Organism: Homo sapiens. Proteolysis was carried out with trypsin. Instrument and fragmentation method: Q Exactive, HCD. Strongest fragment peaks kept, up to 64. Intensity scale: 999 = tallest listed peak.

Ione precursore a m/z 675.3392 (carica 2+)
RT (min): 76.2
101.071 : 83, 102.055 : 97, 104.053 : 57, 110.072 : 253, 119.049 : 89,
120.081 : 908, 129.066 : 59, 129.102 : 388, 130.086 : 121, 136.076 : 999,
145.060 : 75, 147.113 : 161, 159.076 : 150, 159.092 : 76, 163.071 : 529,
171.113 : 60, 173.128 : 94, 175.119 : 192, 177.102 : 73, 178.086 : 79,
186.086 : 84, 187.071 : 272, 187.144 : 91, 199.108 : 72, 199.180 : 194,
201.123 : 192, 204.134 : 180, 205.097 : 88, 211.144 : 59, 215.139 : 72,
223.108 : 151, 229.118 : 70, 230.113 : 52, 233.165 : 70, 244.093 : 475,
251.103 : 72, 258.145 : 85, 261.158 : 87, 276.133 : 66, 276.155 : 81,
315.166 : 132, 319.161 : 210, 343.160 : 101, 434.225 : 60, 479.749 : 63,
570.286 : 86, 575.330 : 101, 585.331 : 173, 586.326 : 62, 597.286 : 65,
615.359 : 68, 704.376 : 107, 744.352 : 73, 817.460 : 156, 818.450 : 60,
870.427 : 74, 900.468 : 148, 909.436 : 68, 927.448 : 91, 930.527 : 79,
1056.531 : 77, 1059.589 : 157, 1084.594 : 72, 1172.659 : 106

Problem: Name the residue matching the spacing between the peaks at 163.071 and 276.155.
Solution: They sit 113.084 apart, and that matches leucine or isoleucine (L/I) (residue mass 113.084).

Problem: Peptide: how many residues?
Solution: A total of 15 residues.

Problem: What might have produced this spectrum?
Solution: DAGVGGLTQAGFLSG
Match confidence: near certain

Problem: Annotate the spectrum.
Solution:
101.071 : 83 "immonium Q", 102.055 : 97 "none", 104.053 : 57 "none", 110.072 : 253 "none", 119.049 : 89 "none",
120.081 : 908 "immonium F", 129.066 : 59 "none", 129.102 : 388 "none", 130.086 : 121 "none", 136.076 : 999 "none",
145.060 : 75 "y2-H2O", 147.113 : 161 "none", 159.076 : 150 "a2", 159.092 : 76 "none", 163.071 : 529 "y2",
171.113 : 60 "none", 173.128 : 94 "none", 175.119 : 192 "none", 177.102 : 73 "none", 178.086 : 79 "none",
186.086 : 84 "none", 187.071 : 272 "b2", 187.144 : 91 "none", 199.108 : 72 "none", 199.180 : 194 "none",
201.123 : 192 "none", 204.134 : 180 "none", 205.097 : 88 "none", 211.144 : 59 "none", 215.139 : 72 "none",
223.108 : 151 "none", 229.118 : 70 "none", 230.113 : 52 "none", 233.165 : 70 "none", 244.093 : 475 "b3",
251.103 : 72 "none", 258.145 : 85 "y3-H2O", 261.158 : 87 "none", 276.133 : 66 "AGF internal", 276.155 : 81 "y3",
315.166 : 132 "a4", 319.161 : 210 "none", 343.160 : 101 "b4", 434.225 : 60 "none", 479.749 : 63 "none",
570.286 : 86 "b7", 575.330 : 101 "none", 585.331 : 173 "none", 586.326 : 62 "none", 597.286 : 65 "none",
615.359 : 68 "none", 704.376 : 107 "none", 744.352 : 73 "none", 817.460 : 156 "none", 818.450 : 60 "none",
870.427 : 74 "b10", 900.468 : 148 "none", 909.436 : 68 "b11-H2O", 927.448 : 91 "b11", 930.527 : 79 "none",
1056.531 : 77 "none", 1059.589 : 157 "none", 1084.594 : 72 "none", 1172.659 : 106 "none"

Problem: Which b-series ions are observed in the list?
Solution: b2, b3, b4, b7, b10 and b11.